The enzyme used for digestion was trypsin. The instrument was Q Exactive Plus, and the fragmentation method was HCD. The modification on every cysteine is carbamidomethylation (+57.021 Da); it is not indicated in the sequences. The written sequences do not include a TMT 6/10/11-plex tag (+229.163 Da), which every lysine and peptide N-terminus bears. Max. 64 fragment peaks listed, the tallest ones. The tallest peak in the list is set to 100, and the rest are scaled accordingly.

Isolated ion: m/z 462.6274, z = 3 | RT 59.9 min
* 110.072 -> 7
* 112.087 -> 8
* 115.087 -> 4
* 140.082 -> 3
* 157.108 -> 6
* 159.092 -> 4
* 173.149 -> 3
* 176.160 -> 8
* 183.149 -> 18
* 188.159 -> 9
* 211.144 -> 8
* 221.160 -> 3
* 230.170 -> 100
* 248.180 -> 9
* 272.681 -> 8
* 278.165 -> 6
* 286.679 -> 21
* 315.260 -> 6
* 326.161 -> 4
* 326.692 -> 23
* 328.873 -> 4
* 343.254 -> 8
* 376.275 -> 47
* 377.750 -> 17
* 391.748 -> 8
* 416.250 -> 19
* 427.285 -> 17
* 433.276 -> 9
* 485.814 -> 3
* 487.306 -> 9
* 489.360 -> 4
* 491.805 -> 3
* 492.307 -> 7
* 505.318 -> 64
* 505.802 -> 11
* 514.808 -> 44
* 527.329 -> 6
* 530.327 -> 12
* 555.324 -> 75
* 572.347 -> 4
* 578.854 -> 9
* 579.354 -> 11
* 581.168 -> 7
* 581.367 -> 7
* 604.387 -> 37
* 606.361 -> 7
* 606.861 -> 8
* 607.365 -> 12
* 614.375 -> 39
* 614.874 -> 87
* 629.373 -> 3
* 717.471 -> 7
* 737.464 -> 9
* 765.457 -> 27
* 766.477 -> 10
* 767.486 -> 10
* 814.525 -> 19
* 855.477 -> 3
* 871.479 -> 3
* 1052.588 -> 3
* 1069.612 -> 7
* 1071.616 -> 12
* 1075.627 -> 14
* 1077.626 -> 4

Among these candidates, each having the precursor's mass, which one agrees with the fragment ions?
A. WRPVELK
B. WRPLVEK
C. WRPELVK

B, which is WRPLVEK. For the b and y ions, the match counts are 9 for A, 11 for B and 8 for C.

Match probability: 99%
Peaks accounted for: imm. R-NH3 at 112.087 | imm. W at 159.092 | whole tag at 230.170 | b2-NH3²⁺ at 278.165 | b2²⁺ at 286.679 | b3-NH3²⁺ at 326.692 | y1 at 376.275 | b4²⁺ at 391.748 | b1 at 416.250 | y6²⁺ at 485.814 | y2-H2O at 487.306 | y2 at 505.318 | b6²⁺ at 505.802 | b2-NH3 at 555.324 | b2 at 572.347 | y3 at 604.387 | y4 at 717.471 | b4-NH3 at 765.457 | y5 at 814.525